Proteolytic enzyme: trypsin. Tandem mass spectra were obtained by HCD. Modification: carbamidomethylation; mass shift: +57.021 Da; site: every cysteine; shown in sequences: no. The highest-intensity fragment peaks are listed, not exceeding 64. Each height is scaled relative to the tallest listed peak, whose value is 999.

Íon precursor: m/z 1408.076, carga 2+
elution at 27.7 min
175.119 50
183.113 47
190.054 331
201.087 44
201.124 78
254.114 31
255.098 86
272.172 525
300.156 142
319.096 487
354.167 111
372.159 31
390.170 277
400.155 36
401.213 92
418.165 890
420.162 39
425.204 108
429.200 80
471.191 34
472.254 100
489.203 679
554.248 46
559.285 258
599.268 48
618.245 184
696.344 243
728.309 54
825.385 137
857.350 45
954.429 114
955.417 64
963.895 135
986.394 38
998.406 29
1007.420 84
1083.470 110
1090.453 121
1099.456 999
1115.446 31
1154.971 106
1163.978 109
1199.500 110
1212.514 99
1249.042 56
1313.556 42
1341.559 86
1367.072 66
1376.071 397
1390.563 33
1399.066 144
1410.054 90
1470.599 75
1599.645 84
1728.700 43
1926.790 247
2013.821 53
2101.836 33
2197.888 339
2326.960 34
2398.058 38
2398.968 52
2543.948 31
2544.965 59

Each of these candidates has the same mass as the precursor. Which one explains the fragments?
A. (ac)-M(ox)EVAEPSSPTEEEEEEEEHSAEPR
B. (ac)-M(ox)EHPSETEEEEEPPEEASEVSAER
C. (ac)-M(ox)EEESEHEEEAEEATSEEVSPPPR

A, peptide (ac)-M(ox)EVAEPSSPTEEEEEEEEHSAEPR.

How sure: 99%
Annotated peaks: y1 at 175.119; b1 at 190.054; int AE at 201.087; b2-CH4SO at 255.098; y2 at 272.172; int EVA at 300.156; b2 at 319.096; b3-CH4SO at 354.167; a3 at 390.170; b3-H2O at 400.155; y3 at 401.213; b3 at 418.165; b4-CH4SO at 425.204; int EVAE at 429.200; b4-H2O at 471.191; y4 at 472.254; b4 at 489.203; b5-CH4SO at 554.248; y5 at 559.285; int PSSPTE at 599.268; b5 at 618.245; y6 at 696.344; y7 at 825.385; y8 at 954.429; y16²⁺ at 963.895; y17-H2O²⁺ at 998.406; y17²⁺ at 1007.420; y9 at 1083.470; y19-H2O²⁺ at 1090.453; y19²⁺ at 1099.456; y20-H2O²⁺ at 1154.971; y20²⁺ at 1163.978; y21²⁺ at 1199.500; y10 at 1212.514; y22²⁺ at 1249.042; y23²⁺ at 1313.556; y11 at 1341.559; precursor-CH4SO²⁺ at 1376.071; precursor-H2O²⁺ at 1399.066; y12 at 1470.599; y13 at 1599.645; y14 at 1728.700; y16 at 1926.790; y17 at 2013.821; y19 at 2197.888; y20 at 2326.960